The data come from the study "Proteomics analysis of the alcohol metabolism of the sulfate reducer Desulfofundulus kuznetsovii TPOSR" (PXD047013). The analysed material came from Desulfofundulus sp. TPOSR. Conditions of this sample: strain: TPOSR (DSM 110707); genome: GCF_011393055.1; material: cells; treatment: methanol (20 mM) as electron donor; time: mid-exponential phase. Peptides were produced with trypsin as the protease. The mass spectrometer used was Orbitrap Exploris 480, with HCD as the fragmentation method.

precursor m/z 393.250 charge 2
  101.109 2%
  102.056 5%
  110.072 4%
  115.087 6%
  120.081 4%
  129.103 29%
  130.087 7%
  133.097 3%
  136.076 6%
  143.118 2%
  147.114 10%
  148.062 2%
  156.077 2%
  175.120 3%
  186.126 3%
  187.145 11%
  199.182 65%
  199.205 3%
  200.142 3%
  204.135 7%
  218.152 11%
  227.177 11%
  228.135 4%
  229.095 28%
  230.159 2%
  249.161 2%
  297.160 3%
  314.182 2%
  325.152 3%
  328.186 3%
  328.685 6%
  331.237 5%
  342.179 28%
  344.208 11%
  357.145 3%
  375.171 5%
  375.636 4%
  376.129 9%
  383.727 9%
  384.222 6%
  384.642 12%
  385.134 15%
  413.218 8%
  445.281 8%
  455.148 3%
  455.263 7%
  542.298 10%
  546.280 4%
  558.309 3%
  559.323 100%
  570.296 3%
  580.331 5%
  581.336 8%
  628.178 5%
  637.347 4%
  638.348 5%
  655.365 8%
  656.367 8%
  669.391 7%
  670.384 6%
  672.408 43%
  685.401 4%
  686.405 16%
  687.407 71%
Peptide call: LINNIAK
Reliability: 99%
Elemental formula: C35H64N10O10 | Calculated mass: 784.4807 Da | Bond coverage: 6 of 6 | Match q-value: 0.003 | Order not shown by the fragments: none
Fragment annotation: 101.109 -> Imm-K | 129.103 -> y1-H2O | 130.087 -> y1-NH3 | 147.114 -> y1 | 199.182 -> a2 | 200.142 -> y2-H2O | 218.152 -> y2 | 227.177 -> b2 | 228.135 -> int(IN) | 229.095 -> int(NN) | 331.237 -> y3 | 342.179 -> int(INN) | 413.218 -> int(NNIA) | 445.281 -> y4 | 455.263 -> b4 | 542.298 -> y5-NH3 | 559.323 -> y5 | 672.408 -> y6